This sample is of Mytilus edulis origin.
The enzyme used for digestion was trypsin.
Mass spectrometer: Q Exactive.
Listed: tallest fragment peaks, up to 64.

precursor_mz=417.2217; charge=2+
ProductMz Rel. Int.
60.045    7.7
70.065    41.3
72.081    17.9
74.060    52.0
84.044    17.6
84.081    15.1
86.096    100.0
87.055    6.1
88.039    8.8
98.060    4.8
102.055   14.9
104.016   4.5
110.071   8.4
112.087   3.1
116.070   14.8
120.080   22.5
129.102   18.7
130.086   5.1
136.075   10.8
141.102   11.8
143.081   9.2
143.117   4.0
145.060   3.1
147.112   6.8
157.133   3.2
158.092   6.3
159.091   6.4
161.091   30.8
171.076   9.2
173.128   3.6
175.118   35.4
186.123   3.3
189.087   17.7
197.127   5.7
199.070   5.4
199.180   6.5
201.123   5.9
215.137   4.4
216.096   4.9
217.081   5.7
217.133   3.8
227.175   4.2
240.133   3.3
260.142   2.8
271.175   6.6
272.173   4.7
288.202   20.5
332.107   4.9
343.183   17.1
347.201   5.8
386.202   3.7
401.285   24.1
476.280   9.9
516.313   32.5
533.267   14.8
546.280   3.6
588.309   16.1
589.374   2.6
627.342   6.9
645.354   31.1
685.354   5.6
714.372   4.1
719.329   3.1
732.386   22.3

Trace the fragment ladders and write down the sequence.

The precursor at m/z 417.2217 with charge 2+ has a neutral mass of 832.429 Da.

In the y series, reading runs from the C-terminus and begins at water plus a proton (19.018):
y1 175.118: +156.100 = R
y2 288.202: +113.084 = L/I
y3 401.285: +113.083 = L/I
y4 516.313: +115.028 = D
y5 645.354: +129.041 = E
y6 732.386: +87.032 = S
What is left from the last y ion to MH+: 101.05 = T

The sequence assigned to this spectrum is TSEDLLR, and its computed mass is 832.429 Da. The masses do not tell L from I, so that choice is not read from the ladders.

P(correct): 0.99
Peak annotations: immonium L/I = 86.096, a1 = 74.060, y1 = 175.118, y4 = 516.313, y5 = 645.354, a2 = 161.091, y3 = 401.285, y6 = 732.386, y2 = 288.202, b2 = 189.087, immonium E-H2O = 84.044, immonium E = 102.055, b2-H2O = 171.076, immonium D = 88.039, immonium S = 60.045, y5-H2O = 627.342, y2-NH3 = 271.175, internal-LL-CO = 199.180, y1-NH3 = 158.092, internal-SE = 217.081, internal-SE-H2O = 199.070, internal-SED = 332.107, internal-LL = 227.175, y6-H2O = 714.372, immonium R-NH3 = 112.087